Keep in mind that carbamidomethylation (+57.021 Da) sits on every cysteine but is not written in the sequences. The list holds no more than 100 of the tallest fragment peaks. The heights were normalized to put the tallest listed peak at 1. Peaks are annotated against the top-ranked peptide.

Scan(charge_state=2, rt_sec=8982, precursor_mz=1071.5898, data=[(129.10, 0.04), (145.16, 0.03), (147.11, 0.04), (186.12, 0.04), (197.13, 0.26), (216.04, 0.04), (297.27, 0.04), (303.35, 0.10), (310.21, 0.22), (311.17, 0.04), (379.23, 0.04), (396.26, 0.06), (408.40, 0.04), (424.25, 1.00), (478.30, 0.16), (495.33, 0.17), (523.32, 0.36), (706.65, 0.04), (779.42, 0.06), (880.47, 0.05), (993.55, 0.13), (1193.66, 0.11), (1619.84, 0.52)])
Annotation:
147.11	y1
779.42	y6
880.47	y7
993.55	y8
1193.66	y10
1619.84	y14
197.13	b2
310.21	b3
424.25	b4
523.32	b5
129.10	y1-18
396.26	a4
495.33	a5
311.17	int(NVP)
Best hit: (+26)-LGLNVPDDVTVLTYQDIIK 90%
Modifications: an acetaldehyde adduct on the N-terminus; Theoretical neutral mass: 2141.1620 Da; Intensity explained: 85%; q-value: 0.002; Precursor neutral mass: 2141.165 Da; Residues the ladder does not order: L1-G2, P6-V9, T10-V11, Y14-I18

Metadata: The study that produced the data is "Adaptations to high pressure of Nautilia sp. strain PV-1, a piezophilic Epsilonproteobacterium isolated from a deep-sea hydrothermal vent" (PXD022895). Sample source (organism): Nautilia sp. PV-1. Sample conditions: strain: PV-1; material: cells; genome: NZ_CP026530. The digesting enzyme was trypsin. The mass spectrometer used for acquisition was Q Exactive HF.